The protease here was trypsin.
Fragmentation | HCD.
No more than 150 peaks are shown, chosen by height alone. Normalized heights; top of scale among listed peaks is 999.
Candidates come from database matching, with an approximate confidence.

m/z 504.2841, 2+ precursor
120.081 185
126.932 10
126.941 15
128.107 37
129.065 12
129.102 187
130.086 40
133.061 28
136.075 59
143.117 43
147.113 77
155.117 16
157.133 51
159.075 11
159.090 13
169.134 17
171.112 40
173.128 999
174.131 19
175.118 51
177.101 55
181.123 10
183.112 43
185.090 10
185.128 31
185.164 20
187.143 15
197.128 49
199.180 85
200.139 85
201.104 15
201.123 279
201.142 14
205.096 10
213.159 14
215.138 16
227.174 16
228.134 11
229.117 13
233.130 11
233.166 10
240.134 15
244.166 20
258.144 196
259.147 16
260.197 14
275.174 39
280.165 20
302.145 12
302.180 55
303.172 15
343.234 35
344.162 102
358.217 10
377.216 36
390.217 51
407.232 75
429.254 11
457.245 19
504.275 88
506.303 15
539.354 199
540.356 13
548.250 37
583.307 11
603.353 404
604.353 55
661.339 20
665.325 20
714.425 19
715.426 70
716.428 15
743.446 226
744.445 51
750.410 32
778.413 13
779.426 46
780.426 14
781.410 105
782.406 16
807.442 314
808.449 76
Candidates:
* SIGFPVM[Oxidation]IK	high
Precursor error: +1.5 ppm | Intensity explained: 74% | Bond coverage: 7 of 8 | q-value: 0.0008 | Neutral mass: 1006.554 Da | Stretches of unproven order: S1-I2
Interpreted peaks: 120.081 imm F, 129.102 y1-H2O, 130.086 y1-NH3, 143.117 IG-CO internal, 147.113 y1, 169.134 PV-CO internal, 171.112 IG internal, 173.128 a2, 174.131 a2 iso1, 177.101 GF-CO internal, 183.112 b2-H2O, 197.128 PV internal, 201.123 b2, 205.096 GF internal, 240.134 b3-H2O, 258.144 b3, 259.147 b3 iso1, 260.197 y2, 302.180 y5++, 343.234 y3-CH4SO, 344.162 PVM[Oxidation] internal, 407.232 y3, 457.245 PVM[Oxidation]I internal, 506.303 y4, 539.354 y5-CH4SO, 540.356 y5-CH4SO iso1, 603.353 y5, 604.353 y5 iso1, 743.446 y7-CH4SO, 744.445 y7-CH4SO iso1, 807.442 y7, 808.449 y7 iso1